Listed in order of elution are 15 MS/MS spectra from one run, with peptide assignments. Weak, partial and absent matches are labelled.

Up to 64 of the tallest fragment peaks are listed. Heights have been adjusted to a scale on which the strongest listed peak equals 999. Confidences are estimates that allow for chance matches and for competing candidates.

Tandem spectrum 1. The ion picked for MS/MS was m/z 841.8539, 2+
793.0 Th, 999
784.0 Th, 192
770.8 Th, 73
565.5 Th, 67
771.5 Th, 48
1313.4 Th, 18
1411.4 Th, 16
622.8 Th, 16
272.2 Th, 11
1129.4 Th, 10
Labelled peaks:
ion	m/z
y2	272.2
y9++	565.5
b8-H3PO4	771.5
prec-H3PO4++	793.0
y9	1129.4
b12	1411.4
Assignment: LGT[Phospho]SDGEEERQEPR
Probability: 0.55
Alternative assignments: LGTS[Phospho]DGEEERQEPR - 0.30
Same sequence; the site is what is uncertain.

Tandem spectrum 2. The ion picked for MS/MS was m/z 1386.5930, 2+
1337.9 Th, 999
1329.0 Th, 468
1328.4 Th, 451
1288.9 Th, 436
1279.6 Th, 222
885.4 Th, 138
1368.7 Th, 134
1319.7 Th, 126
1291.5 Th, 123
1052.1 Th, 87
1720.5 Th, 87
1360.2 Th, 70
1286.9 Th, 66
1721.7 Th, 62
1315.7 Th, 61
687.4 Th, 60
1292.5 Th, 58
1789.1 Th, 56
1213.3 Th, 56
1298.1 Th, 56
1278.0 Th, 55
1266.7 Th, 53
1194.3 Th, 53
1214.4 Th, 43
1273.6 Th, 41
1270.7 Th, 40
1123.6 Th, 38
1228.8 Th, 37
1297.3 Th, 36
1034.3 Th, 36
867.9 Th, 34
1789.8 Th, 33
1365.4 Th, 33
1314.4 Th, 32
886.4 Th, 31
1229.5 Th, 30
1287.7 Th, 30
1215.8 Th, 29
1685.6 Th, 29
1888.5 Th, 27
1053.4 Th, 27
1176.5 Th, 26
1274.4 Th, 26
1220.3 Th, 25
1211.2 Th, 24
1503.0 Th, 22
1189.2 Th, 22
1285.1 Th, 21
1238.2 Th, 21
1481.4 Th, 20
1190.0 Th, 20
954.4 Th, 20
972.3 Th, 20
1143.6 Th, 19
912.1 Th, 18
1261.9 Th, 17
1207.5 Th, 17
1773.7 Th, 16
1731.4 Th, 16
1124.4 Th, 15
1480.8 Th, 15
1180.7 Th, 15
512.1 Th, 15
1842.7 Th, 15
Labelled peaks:
ion	m/z
y8	885.4
y8 isotope	886.4
y9-H3PO4	954.4
y9	1052.1
y23-H3PO4++	1189.2
y11	1194.3
b12	1213.3
b12 isotope	1214.4
y12-NH3	1274.4
y24++	1286.9
y12	1291.5
y12 isotope	1292.5
b13-NH3	1297.3
b13	1314.4
prec-H3PO4++	1337.9
y13-H3PO4	1360.2
b14	1481.4
b17	1720.5
b17 isotope	1721.7
Assignment: AKPAAQSEEETATS[Phospho]PAAS[Phospho]PTPQSAER
Probability: 0.85

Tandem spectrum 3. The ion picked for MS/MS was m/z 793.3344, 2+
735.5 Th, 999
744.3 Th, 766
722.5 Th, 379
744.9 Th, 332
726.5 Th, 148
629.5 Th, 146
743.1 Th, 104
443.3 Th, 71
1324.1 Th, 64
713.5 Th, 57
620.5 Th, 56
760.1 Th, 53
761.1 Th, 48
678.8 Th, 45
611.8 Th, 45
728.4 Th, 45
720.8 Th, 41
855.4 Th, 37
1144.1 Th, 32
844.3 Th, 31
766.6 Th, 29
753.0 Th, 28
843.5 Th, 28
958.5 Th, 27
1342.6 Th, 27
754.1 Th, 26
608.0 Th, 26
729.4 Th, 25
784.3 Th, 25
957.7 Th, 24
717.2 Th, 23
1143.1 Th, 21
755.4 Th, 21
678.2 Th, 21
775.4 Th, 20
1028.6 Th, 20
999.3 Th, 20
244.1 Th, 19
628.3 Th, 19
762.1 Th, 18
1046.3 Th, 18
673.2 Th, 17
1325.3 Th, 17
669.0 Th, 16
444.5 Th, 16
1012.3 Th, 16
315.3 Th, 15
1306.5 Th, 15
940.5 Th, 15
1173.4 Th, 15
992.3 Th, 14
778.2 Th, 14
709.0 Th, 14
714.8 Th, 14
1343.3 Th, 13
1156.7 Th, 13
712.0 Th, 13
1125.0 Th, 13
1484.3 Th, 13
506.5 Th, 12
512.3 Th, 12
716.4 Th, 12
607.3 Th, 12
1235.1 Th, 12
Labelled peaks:
ion	m/z
y2	244.1
y4	443.3
y4 isotope	444.5
y12-H3PO4++	629.5
y7	728.4
y7 isotope	729.4
b6 or y13++	743.1
prec-H3PO4++	744.3
b7-H3PO4	760.1
prec-H2O++	784.3
y8	843.5
y9	958.5
b12	1342.6
Assignment: TET[Phospho]SEDDLGDKAPK
Probability: 0.50
Alternative assignments: TETS[Phospho]EDDLGDKAPK - 0.45
Same sequence; the site is what is uncertain.

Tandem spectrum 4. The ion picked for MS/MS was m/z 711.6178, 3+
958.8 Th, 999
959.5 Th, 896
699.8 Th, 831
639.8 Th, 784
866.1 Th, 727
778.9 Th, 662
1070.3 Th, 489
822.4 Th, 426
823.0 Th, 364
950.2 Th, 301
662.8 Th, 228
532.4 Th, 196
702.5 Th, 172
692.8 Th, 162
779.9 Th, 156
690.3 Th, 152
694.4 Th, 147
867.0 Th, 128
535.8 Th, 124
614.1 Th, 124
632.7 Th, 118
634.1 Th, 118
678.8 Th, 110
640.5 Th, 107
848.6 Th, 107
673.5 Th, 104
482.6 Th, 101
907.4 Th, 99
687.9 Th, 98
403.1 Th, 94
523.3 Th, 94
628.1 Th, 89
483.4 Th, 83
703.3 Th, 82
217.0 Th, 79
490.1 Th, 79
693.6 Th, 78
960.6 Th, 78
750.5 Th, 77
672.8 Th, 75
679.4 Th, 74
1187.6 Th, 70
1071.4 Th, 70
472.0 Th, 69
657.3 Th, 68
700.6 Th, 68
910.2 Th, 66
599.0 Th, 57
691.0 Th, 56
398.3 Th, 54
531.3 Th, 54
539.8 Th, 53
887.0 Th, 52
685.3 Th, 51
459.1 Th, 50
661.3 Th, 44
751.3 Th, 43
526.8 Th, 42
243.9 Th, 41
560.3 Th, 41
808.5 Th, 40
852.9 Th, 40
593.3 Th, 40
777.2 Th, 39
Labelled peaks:
ion	m/z
b2	217.0
b3	403.1
b4	490.1
b10-H2O++	523.3
y10-H2O++	526.8
b10++	532.4
y10++	535.8
y11++	614.1
b6	634.1
y18+++	639.8
y12++	657.3
y13++	692.8
y14++	750.5
y15++	778.9
y16++	822.4
b17-H3PO4++	852.9
y17++	866.1
b9	907.4
y18-H3PO4++	910.2
y18++	958.8
y10	1070.3
y10 isotope	1071.4
Assignment: TDWSSGDASRPSS[Phospho]DSADSPK
Probability: 0.40
Alternative assignments: TDWSSGDASRPSSDS[Phospho]ADSPK - 0.30; TDWSSGDASRPS[Phospho]SDSADSPK - 0.20; TDWSSGDASRPSSDSADS[Phospho]PK - 0.10
Same sequence; the site is what is uncertain.

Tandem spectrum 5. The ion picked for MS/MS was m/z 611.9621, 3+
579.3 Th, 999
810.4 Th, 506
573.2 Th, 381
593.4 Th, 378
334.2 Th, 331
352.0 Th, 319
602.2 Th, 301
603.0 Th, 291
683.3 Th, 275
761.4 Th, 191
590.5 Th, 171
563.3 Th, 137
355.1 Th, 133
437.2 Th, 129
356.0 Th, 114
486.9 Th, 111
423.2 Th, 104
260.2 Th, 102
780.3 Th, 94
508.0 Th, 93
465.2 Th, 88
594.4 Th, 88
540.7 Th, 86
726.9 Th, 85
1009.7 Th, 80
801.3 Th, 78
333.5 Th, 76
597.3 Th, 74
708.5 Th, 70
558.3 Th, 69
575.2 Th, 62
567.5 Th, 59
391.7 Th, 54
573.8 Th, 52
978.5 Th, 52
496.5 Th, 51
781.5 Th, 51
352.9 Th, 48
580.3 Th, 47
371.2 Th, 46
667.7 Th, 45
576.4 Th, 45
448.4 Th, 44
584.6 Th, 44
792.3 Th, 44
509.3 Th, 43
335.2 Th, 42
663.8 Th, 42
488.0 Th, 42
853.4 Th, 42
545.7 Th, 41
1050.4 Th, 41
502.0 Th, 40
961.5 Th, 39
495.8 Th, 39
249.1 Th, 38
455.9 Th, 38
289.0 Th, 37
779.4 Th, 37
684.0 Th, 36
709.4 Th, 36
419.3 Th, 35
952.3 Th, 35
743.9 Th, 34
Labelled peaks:
ion	m/z
b6++	334.2
y15+++	540.7
prec-H3PO4+++	579.3
y13++	683.3
y14++	726.9
y7-H2O or y15-H3PO4++	761.4
y7	779.4
y15++	810.4
y9	1009.7
Assignment: TLS[Phospho]SPTGTETNPPKAPR
Probability: 0.50
Alternative assignments: TLSS[Phospho]PTGTETNPPKAPR - 0.35
Same sequence; the site is what is uncertain.

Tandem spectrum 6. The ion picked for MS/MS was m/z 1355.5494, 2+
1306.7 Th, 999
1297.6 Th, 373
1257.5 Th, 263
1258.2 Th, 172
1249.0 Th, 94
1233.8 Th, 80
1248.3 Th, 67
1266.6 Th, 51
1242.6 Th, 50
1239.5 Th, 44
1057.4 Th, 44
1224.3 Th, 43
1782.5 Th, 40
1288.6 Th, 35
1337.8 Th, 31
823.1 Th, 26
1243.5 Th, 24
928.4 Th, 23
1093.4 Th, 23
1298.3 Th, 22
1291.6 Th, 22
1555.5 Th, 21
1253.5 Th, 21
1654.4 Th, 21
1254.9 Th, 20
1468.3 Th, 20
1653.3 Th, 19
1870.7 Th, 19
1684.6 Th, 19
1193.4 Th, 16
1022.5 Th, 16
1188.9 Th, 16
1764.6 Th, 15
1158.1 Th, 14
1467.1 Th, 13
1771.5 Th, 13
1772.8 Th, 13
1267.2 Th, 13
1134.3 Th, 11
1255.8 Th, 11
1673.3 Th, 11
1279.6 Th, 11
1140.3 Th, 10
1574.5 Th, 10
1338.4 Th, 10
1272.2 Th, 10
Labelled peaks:
ion	m/z
y10	928.4
y11	1057.4
b10	1224.3
prec-H3PO4++	1306.7
b14-H3PO4	1555.5
b15-H3PO4	1684.6
b15-H2O	1764.6
b16-H3PO4	1771.5
b15	1782.5
Assignment: LSKS[Phospho]GS[Phospho]EDEMKDADESPGSGDAPLK
Probability: 0.35
Alternative assignments: LS[Phospho]KSGS[Phospho]EDEMKDADESPGSGDAPLK - 0.30; LS[Phospho]KS[Phospho]GSEDEMKDADESPGSGDAPLK - 0.25
Same sequence; the site is what is uncertain.

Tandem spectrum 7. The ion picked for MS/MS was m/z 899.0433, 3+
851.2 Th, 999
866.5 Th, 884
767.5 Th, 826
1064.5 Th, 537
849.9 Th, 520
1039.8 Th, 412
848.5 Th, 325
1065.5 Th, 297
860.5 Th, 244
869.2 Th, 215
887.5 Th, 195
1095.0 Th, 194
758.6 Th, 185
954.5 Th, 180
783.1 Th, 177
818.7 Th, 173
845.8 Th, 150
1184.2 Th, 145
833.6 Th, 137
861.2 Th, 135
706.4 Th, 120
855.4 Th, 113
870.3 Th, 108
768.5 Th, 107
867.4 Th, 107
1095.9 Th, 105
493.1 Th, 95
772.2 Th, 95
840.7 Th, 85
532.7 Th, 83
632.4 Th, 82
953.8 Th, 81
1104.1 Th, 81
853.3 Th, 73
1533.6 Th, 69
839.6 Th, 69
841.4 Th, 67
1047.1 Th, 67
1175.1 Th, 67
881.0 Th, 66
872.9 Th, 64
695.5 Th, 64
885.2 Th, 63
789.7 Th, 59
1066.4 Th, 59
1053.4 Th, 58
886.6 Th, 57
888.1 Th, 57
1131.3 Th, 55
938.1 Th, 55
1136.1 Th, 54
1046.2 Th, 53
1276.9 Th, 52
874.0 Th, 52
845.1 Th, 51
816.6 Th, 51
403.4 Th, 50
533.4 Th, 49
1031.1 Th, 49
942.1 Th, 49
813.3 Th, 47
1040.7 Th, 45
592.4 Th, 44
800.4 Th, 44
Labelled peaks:
ion	m/z
y5	493.1
y10++	532.7
y6	592.4
y7	706.4
b15-H3PO4++	767.5
b8-NH3	772.2
y13++	783.1
y22+++ or y23-H3PO4+++	818.7
y14++	840.7
y16-H3PO4++	848.5
y23+++	851.2
y8	853.3
prec-H3PO4+++	866.5
y15++	869.2
b17-H3PO4++	872.9
y17++	953.8
y19++	1039.8
b20-H3PO4++	1053.4
y10	1064.5
y10 isotope	1065.5
y20-H2O++	1095.0
y20++	1104.1
b12	1131.3
y21-H2O++	1175.1
y21++	1184.2
b15-H3PO4	1533.6
Assignment: SGPSC[Carbamidomethyl]EGNLGGDRYT[Phospho]PNFNVSSSGR
Probability: 0.90
Alternative assignments: SGPSC[Carbamidomethyl]EGNLGGDRY[Phospho]TPNFNVSSSGR - 0.05
Same sequence; the site is what is uncertain.

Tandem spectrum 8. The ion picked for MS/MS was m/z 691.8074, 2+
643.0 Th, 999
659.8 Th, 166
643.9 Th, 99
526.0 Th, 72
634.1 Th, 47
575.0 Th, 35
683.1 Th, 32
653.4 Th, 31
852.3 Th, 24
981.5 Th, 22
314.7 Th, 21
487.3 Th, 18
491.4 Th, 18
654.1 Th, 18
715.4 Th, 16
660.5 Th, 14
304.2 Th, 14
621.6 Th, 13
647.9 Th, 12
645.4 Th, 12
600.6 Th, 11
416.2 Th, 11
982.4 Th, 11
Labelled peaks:
ion	m/z
b3-H3PO4	304.2
y3	416.2
y9-H3PO4++	526.0
y9++	575.0
prec-H3PO4++	643.0
y7	852.3
y8	981.5
y8 isotope	982.4
Assignment: SFS[Phospho]EHDLAQLR
Probability: 0.90
Alternative assignments: S[Phospho]FSEHDLAQLR - 0.05
Same sequence; the site is what is uncertain.

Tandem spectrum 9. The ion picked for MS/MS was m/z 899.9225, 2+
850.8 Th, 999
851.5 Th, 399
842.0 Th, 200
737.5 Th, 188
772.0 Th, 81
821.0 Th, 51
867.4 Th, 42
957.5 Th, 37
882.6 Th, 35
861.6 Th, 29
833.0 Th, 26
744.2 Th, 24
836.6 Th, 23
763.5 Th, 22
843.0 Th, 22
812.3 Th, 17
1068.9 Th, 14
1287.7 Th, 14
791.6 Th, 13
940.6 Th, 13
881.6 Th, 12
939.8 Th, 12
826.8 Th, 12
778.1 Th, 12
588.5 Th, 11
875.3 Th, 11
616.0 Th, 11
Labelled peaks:
ion	m/z
y13++	737.5
b8-H3PO4	744.2
y14-H3PO4++	772.0
y14++	821.0
b8	842.0
b8 isotope	843.0
prec-H3PO4++	850.8
y8	957.5
Assignment: SAS[Phospho]WGSADQLKEQIAK
Probability: 0.95

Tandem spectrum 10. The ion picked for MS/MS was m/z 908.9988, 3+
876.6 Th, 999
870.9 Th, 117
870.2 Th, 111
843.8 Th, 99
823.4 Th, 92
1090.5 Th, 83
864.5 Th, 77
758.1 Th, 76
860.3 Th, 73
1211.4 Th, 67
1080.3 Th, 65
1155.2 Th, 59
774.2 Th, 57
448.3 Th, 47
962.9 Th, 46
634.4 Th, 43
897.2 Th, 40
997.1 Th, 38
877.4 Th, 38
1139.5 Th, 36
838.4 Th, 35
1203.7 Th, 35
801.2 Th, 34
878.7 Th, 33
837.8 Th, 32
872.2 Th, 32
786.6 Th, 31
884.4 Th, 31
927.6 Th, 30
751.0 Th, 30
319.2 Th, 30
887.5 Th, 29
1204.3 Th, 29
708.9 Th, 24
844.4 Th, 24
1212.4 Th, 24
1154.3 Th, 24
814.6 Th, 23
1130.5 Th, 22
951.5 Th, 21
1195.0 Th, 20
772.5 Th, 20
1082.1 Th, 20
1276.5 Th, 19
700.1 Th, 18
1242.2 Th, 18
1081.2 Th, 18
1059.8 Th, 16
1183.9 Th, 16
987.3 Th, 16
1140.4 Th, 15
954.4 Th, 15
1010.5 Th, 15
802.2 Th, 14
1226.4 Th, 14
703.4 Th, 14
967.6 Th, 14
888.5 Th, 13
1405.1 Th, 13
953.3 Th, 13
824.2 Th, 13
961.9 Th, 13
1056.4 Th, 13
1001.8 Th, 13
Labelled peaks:
ion	m/z
y3	319.2
y4	448.3
y6	634.4
y14-H3PO4++	708.9
b13++	751.0
y14++	758.1
b14++	786.6
y7	801.2
y7 isotope	802.2
y15++	823.4
b7	838.4
b15++	870.2
y8	872.2
prec-H3PO4+++	876.6
b16++	927.6
b8	951.5
b17++	962.9
y10-H3PO4	1056.4
b20-H3PO4++	1090.5
b20-H2O++	1130.5
b20++	1139.5
y10	1154.3
b21-H3PO4++	1155.2
b21-H2O++	1195.0
b10	1211.4
b10 isotope	1212.4
Assignment: IHDLEDDLEMSSDAS[Phospho]DAS[Phospho]GEEGSR
Probability: 0.75
Alternative assignments: IHDLEDDLEMSS[Phospho]DASDAS[Phospho]GEEGSR - 0.15; IHDLEDDLEMS[Phospho]SDASDAS[Phospho]GEEGSR - 0.10
Same sequence; the site is what is uncertain.

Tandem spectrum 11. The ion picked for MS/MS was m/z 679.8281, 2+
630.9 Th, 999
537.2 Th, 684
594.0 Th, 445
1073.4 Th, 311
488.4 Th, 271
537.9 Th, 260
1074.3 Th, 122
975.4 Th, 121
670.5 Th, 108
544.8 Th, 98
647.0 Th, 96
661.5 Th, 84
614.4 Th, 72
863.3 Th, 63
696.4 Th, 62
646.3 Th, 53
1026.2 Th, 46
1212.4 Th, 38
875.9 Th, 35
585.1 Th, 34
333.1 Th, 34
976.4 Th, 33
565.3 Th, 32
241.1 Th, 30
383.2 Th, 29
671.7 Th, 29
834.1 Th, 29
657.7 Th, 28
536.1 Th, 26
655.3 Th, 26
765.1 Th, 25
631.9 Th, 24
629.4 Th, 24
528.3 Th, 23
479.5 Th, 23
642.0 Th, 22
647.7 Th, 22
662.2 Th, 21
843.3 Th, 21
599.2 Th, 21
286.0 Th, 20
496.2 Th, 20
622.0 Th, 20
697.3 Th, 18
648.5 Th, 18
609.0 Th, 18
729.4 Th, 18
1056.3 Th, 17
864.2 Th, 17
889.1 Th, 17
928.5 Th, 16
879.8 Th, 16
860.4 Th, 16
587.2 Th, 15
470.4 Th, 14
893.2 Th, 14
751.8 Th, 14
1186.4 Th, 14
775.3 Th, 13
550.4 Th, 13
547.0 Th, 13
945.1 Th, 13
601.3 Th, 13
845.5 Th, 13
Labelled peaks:
ion	m/z
b3	286.0
y2	333.1
b4	383.2
y8-H3PO4++ or y7++	488.4
b5	496.2
y8++	537.2
y9-H3PO4++	544.8
b6-H3PO4	565.3
y9++	594.0
y4	599.2
y10++	629.4
prec-H3PO4++	630.9
b7-H3PO4	662.2
prec-H2O++	670.5
y5	696.4
y5 isotope	697.3
y6-H3PO4	765.1
y6	863.3
y6 isotope	864.2
b9-H3PO4	928.5
y8-H3PO4	975.4
b9	1026.2
y8	1073.4
y8 isotope	1074.3
b10	1212.4
Assignment: TALPLS[Phospho]PEHWK
Probability: 0.99

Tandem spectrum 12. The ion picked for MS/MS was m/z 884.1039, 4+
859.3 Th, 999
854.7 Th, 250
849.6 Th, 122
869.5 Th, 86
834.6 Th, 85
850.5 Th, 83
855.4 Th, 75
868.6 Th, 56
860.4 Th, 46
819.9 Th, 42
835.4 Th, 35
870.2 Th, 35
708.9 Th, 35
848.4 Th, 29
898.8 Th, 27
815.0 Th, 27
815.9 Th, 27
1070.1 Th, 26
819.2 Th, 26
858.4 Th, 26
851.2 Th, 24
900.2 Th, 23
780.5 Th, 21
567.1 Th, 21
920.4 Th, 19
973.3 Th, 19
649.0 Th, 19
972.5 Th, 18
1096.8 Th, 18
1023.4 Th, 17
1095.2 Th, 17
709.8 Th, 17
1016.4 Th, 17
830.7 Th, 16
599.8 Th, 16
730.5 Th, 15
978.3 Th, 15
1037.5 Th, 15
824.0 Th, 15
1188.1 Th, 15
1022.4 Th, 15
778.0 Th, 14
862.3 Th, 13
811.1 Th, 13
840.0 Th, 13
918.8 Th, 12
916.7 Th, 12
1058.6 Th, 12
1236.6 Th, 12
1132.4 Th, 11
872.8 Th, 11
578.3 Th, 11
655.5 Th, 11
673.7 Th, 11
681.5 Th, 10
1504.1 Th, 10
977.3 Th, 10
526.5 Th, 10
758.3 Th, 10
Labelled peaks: none
Assignment: unassigned

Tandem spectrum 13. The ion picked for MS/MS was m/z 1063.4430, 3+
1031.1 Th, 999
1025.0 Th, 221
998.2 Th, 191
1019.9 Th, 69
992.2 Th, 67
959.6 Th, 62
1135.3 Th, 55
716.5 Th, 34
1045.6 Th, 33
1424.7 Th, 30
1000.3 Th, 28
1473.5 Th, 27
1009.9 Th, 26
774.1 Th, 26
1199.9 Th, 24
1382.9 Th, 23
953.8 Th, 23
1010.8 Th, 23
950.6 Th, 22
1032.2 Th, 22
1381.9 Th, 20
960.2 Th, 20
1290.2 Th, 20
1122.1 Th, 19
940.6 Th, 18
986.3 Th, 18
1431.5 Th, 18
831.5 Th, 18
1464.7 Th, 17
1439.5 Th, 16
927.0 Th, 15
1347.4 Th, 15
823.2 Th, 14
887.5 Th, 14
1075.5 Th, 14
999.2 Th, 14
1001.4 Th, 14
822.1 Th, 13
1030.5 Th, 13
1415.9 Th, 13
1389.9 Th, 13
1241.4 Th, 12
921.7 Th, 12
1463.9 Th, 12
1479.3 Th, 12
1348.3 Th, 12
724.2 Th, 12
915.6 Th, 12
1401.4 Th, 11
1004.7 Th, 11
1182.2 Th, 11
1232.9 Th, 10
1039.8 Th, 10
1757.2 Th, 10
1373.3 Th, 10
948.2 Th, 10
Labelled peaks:
ion	m/z
y12++	716.5
y13++	774.1
y24-H3PO4+++	959.6
y24+++	992.2
y17++	1019.9
prec-H3PO4+++	1031.1
y19++	1135.3
y20++	1199.9
b24++	1473.5
Assignment: TLLS[Phospho]DT[Phospho]ETEC[Carbamidomethyl]GC[Carbamidomethyl]DDSKTDISWLKEPK
Probability: 0.40
Alternative assignments: T[Phospho]LLSDT[Phospho]ETEC[Carbamidomethyl]GC[Carbamidomethyl]DDSKTDISWLKEPK - 0.15; T[Phospho]LLS[Phospho]DTETEC[Carbamidomethyl]GC[Carbamidomethyl]DDSKTDISWLKEPK - 0.10; TLLS[Phospho]DTET[Phospho]EC[Carbamidomethyl]GC[Carbamidomethyl]DDSKTDISWLKEPK - 0.05
Same sequence; the site is what is uncertain.

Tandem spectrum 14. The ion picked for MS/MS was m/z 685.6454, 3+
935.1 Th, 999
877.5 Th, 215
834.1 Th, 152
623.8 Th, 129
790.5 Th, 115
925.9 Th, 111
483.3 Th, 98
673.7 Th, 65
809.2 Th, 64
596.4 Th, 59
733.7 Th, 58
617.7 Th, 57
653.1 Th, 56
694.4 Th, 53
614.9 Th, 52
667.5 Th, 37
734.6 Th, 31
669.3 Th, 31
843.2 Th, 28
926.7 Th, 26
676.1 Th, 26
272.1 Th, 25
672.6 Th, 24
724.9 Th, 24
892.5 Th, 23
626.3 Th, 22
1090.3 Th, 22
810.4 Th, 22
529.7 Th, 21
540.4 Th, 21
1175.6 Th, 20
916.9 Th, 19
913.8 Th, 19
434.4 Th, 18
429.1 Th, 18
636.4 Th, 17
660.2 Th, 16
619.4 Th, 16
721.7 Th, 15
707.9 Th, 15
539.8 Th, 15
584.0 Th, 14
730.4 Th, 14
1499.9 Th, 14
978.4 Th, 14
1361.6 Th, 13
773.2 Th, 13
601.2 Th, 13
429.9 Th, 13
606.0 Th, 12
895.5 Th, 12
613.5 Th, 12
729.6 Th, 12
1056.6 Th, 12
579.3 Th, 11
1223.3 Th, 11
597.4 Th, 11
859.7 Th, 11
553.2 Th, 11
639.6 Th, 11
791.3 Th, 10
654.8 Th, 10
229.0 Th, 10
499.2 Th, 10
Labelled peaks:
ion	m/z
y2	272.1
y8++	483.3
b11-H2O++	614.9
b11++ or y16+++	623.8
prec-H3PO4+++	653.1
y6	694.4
y12-H2O++	724.9
y12++	733.7
y13++	790.5
y7	809.2
y7 isotope	810.4
y14++	834.1
b16-H3PO4++	843.2
y15++	877.5
y16-H2O++	925.9
y16++	935.1
b10	1090.3
Assignment: SVDSSLC[Carbamidomethyl]DLLRDPSAS[Phospho]PR
Probability: 0.85
Alternative assignments: SVDSSLC[Carbamidomethyl]DLLRDPS[Phospho]ASPR - 0.15
Same sequence; the site is what is uncertain.

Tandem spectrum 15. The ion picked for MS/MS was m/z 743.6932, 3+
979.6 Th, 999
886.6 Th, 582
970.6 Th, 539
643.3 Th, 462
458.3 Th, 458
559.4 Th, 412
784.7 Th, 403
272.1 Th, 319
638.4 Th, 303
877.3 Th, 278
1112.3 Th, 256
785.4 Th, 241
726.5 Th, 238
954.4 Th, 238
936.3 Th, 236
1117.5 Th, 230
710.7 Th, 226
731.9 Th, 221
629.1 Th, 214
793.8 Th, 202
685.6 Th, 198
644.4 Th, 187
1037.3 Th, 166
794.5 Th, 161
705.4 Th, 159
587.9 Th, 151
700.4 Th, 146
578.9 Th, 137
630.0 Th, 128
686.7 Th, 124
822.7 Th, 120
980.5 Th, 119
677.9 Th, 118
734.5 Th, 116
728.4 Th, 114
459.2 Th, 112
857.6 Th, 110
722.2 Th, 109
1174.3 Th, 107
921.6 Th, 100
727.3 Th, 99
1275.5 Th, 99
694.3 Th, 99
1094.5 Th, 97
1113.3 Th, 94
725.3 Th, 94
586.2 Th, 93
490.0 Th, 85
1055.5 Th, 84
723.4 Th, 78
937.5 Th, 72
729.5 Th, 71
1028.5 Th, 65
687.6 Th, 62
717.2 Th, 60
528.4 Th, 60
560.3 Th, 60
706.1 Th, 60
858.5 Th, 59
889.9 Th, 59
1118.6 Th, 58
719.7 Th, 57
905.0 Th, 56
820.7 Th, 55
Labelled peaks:
ion	m/z
y2	272.1
y3	458.3
y3 isotope	459.2
b9++	528.4
y9++	559.4
y10-H2O++	578.9
y4	586.2
y10++	587.9
y11++	638.4
y5	643.3
y5 isotope	644.4
b12-H2O++	677.9
b13-H3PO4++	694.3
b6-H2O	722.2
b13-H2O++	734.5
b14++ or y14-H2O++	793.8
b15++	822.7
b16-H2O++	877.3
b16++	886.6
b8-H2O	936.3
b8	954.4
b17-H2O++	970.6
b17++	979.6
y18++	1037.3
b9	1055.5
b10	1112.3
b10 isotope	1113.3
y9	1117.5
y9 isotope	1118.6
y11	1275.5
Assignment: RTSS[Phospho]LDTITGPYLTGQWPR
Probability: 0.35
Alternative assignments: RTS[Phospho]SLDTITGPYLTGQWPR - 0.30; RT[Phospho]SSLDTITGPYLTGQWPR - 0.15; RTSSLDT[Phospho]ITGPYLTGQWPR - 0.15
Same sequence; the site is what is uncertain.

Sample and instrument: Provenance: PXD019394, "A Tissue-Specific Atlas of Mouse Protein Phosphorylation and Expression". The origin of the sample is Mus musculus. Tissue protein extracts separated by SDS-PAGE (65 µg), gel slices digested in-gel with trypsin; phosphopeptides enriched by SCX fractionation and IMAC; LC-MS/MS on LTQ-Velos-Orbitrap. Conditions of this sample: run type: fraction series; material: testis; extract: phosphopeptides, SCX-IMAC enrichment; fraction: 8. Enzyme used for proteolysis: trypsin. Note that fragmentation was by CID. Low-resolution MS/MS; allow 0.5 m/z on fragment masses.